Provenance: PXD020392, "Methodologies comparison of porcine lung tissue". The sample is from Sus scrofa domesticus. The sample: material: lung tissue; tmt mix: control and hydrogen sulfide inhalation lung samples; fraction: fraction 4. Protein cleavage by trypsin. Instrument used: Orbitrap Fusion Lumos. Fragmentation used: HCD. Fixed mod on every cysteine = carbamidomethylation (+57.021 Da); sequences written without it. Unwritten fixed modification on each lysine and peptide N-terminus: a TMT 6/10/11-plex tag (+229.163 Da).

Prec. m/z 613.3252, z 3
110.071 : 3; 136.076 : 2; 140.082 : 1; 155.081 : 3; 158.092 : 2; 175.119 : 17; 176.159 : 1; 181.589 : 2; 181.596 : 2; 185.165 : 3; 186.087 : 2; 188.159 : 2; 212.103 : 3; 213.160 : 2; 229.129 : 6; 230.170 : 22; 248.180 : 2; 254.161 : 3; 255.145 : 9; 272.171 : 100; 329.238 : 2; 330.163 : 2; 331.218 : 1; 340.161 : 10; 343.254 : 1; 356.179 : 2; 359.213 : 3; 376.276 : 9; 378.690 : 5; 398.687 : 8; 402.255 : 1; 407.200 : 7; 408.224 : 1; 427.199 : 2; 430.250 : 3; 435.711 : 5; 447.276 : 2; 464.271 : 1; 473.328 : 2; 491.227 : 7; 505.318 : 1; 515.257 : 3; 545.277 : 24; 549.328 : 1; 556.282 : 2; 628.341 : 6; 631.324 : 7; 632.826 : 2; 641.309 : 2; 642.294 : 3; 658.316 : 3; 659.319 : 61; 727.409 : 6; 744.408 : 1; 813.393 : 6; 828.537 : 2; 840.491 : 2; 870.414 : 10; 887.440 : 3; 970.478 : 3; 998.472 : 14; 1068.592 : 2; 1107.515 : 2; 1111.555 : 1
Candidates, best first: {"EADNPGGQLVLAGDPR": "99%"}
Modified residues: only the fixed ones
Molecular formula: C75[13C]4H129N22[15N]O27
Theoretical neutral mass: 1836.9533 Da
Precursor error: +0.3 ppm
Intensity explained: 78%
Bonds covered: 12 of 15
Observed mass: 1836.954 Da
Residues the ladder does not order: P5-G6, A12-D14
Peak assignments:
| m/z | ion |
|---|---|
| 155.081 | PG internal |
| 158.092 | y1-NH3+ |
| 175.119 | y1+ |
| 185.165 | LV-CO internal |
| 186.087 | GQ internal |
| 212.103 | NP internal |
| 213.160 | LV internal |
| 230.170 | intact tag |
| 254.161 | y2-H2O+ |
| 255.145 | y2-NH3+ |
| 272.171 | y2+ |
| 331.218 | a1+ |
| 340.161 | PGGQ internal |
| 359.213 | b1+ |
| 402.255 | a2+ |
| 430.250 | b2+ |
| 515.257 | y5+ |
| 545.277 | b3+ |
| 628.341 | y6+ |
| 631.324 | a4+ |
| 641.309 | b4-H2O+ |
| 642.294 | b4-NH3+ |
| 659.319 | b4+ |
| 727.409 | y7+ |
| 813.393 | b6+ |
| 840.491 | y8+ |
| 870.414 | b7+ |
| 970.478 | a8+ |
| 998.472 | b8+ |
| 1111.555 | b9+ |